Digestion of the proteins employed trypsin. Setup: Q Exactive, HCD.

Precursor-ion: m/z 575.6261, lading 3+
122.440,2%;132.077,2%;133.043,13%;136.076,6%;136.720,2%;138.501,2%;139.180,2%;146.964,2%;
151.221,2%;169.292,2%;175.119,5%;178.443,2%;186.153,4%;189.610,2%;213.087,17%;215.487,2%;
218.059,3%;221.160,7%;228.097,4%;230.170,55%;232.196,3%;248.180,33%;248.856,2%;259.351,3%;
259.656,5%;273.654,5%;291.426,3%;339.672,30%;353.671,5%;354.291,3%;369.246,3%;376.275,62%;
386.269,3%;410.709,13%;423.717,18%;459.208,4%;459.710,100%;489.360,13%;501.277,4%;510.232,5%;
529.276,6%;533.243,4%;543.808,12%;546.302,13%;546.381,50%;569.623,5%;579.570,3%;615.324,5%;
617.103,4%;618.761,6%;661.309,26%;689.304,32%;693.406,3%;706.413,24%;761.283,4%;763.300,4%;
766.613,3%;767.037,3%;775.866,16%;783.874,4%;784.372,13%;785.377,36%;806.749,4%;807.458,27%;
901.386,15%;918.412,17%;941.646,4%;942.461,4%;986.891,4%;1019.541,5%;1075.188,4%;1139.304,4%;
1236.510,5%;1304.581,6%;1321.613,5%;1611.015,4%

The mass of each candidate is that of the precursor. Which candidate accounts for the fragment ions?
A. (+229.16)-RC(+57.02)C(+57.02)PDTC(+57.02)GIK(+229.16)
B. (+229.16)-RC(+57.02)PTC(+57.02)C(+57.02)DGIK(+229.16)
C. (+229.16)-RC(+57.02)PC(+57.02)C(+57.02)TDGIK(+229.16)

Best fit: A
Totals of matched b and y ions: 15 for A, 8 for B and 8 for C.

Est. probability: 0.99
Interpreted peaks:
133.043 → Imm-C(cam)
213.087 → int(PD)
218.059 → int(C(+57.02)G)
230.170 → intact tag
273.654 → b(2)++
353.671 → b(3)++
376.275 → y(1)
386.269 → b(1)
459.710 → b(5)++
489.360 → y(2)
510.232 → b(6)++
529.276 → b(2)-NH3
546.302 → b(2)
546.381 → y(3)
569.623 → p-H2O+++
618.761 → b(8)++
689.304 → b(3)-NH3
706.413 → y(4)
785.377 → b(4)-H2O
807.458 → y(5)
901.386 → b(5)-NH3
918.412 → b(5)
1019.541 → y(7)
1236.510 → b(8)